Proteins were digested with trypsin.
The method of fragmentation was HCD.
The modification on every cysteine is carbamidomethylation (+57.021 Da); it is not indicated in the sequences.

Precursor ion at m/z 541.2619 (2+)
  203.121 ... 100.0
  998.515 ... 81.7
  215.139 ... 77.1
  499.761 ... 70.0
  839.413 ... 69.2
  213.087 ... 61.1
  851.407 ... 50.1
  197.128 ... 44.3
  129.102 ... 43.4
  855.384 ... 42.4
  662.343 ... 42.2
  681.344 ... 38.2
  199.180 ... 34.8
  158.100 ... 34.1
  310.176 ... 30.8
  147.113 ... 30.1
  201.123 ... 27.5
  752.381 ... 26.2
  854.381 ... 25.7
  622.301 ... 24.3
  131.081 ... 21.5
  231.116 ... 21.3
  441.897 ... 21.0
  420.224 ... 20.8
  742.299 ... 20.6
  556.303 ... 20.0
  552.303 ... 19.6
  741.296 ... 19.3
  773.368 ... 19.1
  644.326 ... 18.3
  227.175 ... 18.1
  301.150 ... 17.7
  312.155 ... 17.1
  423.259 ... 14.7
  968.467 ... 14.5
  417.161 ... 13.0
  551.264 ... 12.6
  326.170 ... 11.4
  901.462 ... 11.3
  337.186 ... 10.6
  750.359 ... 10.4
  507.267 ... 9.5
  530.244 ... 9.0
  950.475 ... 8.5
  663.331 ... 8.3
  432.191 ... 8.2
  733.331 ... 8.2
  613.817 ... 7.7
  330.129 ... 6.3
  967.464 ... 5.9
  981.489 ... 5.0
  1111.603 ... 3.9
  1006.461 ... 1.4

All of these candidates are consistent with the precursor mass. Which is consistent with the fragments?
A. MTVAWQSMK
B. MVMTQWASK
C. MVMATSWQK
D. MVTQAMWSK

MVTQAMWSK, listed as D.

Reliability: 0.99
Ion assignments:
mz,ion
147.113,y1
420.224,y3
551.264,y4
622.301,y5
750.359,y6
851.407,y7
950.475,y8
231.116,b2
129.102,y1-18
733.331,y6-17
203.121,a2
301.150,internal TQA
432.191,internal TQAM